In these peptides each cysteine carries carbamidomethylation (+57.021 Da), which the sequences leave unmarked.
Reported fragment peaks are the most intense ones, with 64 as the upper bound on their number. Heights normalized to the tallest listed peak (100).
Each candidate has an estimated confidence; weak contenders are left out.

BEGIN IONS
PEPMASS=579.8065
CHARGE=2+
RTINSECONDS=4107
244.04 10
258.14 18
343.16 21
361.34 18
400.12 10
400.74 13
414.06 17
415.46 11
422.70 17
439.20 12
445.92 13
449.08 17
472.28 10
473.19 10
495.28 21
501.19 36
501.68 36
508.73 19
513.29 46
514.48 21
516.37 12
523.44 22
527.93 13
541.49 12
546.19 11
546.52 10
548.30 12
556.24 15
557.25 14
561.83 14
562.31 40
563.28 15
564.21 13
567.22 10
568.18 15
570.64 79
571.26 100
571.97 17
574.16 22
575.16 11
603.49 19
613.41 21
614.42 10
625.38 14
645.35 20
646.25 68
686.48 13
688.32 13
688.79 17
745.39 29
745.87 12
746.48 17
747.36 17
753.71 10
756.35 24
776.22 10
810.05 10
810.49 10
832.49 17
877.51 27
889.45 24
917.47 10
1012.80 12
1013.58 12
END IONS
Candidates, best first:
1) AALSAVGDLADR (probable, 95%)
Formula: C48H83N15O18
Mass error: -4.8 ppm
Explained intensity: 23%
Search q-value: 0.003
Identified fragments: [(570.64, "parent-18^2"), (646.25, "y(6)"), (513.29, "b(6)"), (745.39, "y(7)"), (343.16, "b(4)"), (495.28, "b(6)-18"), (361.34, "y(3)"), (414.06, "b(5)")]

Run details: Sampled organism(s): Prymnesium parvum. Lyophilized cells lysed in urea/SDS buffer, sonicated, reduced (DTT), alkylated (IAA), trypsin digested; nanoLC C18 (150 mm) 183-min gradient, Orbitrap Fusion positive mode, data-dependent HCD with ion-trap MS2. Sample conditions: strain: 12B1; material: lyophilized cell pellet; extract: tryptic peptides (urea/SDS lysate). Protein digestion was performed with trypsin. Run on Orbitrap Fusion, fragmented with CID. The fragment scans are low resolution (about ±0.5 m/z).